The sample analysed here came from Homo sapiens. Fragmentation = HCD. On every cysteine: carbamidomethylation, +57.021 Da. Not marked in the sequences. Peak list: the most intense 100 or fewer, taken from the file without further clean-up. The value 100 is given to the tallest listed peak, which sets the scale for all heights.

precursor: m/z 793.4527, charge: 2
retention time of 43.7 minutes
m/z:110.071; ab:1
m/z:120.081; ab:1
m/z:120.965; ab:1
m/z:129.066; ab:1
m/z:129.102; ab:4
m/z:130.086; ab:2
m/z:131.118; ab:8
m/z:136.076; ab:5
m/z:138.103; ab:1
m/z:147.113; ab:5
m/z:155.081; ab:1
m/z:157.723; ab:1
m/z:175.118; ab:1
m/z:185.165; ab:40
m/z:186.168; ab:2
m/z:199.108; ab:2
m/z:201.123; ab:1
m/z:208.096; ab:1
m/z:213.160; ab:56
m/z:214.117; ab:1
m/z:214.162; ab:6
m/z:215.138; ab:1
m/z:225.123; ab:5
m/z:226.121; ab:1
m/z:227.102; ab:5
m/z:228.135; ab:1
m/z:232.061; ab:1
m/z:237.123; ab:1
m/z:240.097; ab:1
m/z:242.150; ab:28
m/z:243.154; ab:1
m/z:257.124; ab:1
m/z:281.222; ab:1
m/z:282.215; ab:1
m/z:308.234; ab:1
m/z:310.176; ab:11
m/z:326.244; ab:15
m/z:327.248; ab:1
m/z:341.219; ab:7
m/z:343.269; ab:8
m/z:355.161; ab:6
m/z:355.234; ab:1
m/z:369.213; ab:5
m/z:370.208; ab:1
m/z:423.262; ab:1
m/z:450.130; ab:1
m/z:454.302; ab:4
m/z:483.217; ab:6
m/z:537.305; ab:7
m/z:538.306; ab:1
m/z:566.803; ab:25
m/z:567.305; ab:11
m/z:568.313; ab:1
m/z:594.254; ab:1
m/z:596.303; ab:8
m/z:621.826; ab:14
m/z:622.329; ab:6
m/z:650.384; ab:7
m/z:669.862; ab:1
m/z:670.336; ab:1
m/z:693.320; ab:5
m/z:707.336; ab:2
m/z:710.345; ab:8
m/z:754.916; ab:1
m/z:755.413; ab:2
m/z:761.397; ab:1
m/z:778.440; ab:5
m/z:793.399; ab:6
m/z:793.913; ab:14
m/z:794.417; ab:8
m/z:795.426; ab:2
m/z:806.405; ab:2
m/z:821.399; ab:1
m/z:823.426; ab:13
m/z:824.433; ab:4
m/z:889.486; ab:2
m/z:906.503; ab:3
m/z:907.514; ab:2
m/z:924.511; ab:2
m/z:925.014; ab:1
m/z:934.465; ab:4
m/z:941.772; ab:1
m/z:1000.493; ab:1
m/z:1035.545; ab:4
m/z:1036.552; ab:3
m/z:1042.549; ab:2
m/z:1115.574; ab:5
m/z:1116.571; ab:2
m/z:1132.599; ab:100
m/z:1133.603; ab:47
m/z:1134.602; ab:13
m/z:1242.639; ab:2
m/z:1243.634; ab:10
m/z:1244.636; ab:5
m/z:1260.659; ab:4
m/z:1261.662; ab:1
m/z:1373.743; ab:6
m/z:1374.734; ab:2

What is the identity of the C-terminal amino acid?
The residue is lysine (K).

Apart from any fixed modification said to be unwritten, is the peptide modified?
No modifications to list.

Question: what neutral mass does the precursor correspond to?
1584.891 Da, obtained as 2 × (m/z − 1.00728).

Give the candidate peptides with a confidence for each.
  LVLQPEQQLNIYK | very high, 99%

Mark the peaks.
y1-H2O 129.102, y1-NH3 130.086, immonium Y 136.076, y1 147.113, a2 185.165, a2 iso1 186.168, internal-PE-CO 199.108, b2 213.160, b2 iso1 214.162, internal-QP 226.121, internal-PE 227.102, internal-LN 228.135, internal-LQ 242.150, internal-LQ iso1 243.154, internal-QQ 257.124, b3-H2O 308.234, y2 310.176, b3 326.244, b3 iso1 327.248, internal-VLQ 341.219, internal-QPE 355.161, internal-QQL 370.208, y3 423.262, b4 454.302, internal-QPEQ 483.217, y4 537.305, y4 iso1 538.306, y9(2+) 566.803, y9(2+) iso1 567.305, internal-PEQQL 596.303, y10-H2O(2+) 621.826, y10-H2O(2+) iso1 622.329, y5 650.384, internal-PEQQLN 710.345, y6 778.440, y7 906.503, y7 iso1 907.514, y8 1035.545, y8 iso1 1036.552, y9-NH3 1115.574, y9-NH3 iso1 1116.571, y9 1132.599, y9 iso1 1133.603, y9 iso2 1134.602, y10-H2O 1242.639, y10-NH3 1243.634, y10-NH3 iso1 1244.636, y10 1260.659, y10 iso1 1261.662, y11 1373.743

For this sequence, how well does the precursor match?
Calculation gives m/z 793.4510, hence an error of +2.1 ppm.